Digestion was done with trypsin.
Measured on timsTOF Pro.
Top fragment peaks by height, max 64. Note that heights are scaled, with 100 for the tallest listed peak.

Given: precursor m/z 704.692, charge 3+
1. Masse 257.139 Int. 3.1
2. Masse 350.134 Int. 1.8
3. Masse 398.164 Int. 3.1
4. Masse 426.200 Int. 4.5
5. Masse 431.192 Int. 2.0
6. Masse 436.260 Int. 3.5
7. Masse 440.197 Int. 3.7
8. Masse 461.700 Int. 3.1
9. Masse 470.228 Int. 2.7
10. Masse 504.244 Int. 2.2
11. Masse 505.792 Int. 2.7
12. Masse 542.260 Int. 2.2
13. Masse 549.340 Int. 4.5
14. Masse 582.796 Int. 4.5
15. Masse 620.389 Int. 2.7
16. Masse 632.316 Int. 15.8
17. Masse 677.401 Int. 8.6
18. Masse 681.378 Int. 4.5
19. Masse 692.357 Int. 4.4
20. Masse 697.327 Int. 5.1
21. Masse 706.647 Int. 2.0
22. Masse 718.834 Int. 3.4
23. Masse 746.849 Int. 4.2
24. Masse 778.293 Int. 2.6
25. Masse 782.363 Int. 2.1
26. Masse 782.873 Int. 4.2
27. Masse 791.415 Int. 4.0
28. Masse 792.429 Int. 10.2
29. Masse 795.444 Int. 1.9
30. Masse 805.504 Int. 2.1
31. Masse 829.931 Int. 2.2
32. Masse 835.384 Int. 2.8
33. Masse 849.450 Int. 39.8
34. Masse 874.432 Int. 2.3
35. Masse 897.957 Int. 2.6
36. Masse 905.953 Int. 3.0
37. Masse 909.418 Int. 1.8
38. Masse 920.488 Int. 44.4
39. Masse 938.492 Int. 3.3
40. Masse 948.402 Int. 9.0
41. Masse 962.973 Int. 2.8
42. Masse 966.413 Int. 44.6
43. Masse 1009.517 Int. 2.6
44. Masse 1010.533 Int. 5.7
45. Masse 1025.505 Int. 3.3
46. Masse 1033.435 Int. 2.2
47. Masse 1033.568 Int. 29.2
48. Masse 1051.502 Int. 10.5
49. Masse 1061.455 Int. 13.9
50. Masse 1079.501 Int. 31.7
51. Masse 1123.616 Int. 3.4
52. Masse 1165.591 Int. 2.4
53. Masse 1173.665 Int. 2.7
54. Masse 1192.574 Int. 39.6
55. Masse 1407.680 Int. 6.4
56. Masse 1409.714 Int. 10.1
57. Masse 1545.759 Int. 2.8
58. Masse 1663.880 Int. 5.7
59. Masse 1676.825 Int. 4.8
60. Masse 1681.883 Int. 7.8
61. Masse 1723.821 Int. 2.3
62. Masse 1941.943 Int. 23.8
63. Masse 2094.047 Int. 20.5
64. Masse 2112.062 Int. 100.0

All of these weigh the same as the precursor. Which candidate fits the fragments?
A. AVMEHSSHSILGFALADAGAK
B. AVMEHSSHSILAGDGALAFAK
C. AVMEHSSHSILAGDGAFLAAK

Best fit: B
Counting the matched b and y ions gives 10 for A, 21 for B and 18 for C.

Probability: 0.99
Labelled peaks: [(431.19, "b(4)"), (436.26, "y(4)"), (440.20, "b(8)^2"), (549.34, "y(5)"), (620.39, "y(6)"), (632.32, "b(12)^2"), (677.40, "y(7)"), (746.85, "b(15)^2"), (782.36, "b(16)^2"), (792.43, "y(8)"), (849.45, "y(9)"), (874.43, "b(18)^2"), (905.95, "y(18)^2"), (920.49, "y(10)"), (948.40, "b(9)-H2O"), (962.97, "y(19)-NH3^2"), (966.41, "b(9)"), (1033.57, "y(11)"), (1051.50, "a(10)"), (1079.50, "b(10)"), (1192.57, "b(11)"), (1663.88, "y(17)-H2O"), (1676.83, "b(17)"), (1681.88, "y(17)"), (1941.94, "y(19)"), (2112.06, "parent")]